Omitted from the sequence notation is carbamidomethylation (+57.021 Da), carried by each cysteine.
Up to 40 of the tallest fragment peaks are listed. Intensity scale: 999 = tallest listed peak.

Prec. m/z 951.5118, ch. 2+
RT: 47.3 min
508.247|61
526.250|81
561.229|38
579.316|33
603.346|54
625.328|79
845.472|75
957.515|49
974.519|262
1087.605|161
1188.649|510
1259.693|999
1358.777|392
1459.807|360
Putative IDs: {"ELEATVATLELELESVR": "99%"}
PTMs: none
Calculated mass: 1900.9993 Da
Precursor error: +5.1 ppm
Cleavages seen: 8 of 16
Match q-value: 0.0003
Measured neutral mass: 1901.009 Da
Residues whose order the peaks leave open: E1-A4, L11-E12, L13-R17
Annotated peaks: 526.250 = b5-18, 603.346 = y5, 625.328 = b6-18, 845.472 = y7, 974.519 = y8, 1087.605 = y9, 1188.649 = y10, 1259.693 = y11, 1358.777 = y12, 1459.807 = y13

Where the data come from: The sample under study is from Arabidopsis thaliana. Sample conditions: strain: Col-0; time: 2.5 weeks growth; medium: soil, 16 hour photoperiod. Cleavage enzyme: trypsin. Instrument for these spectra: Q Exactive.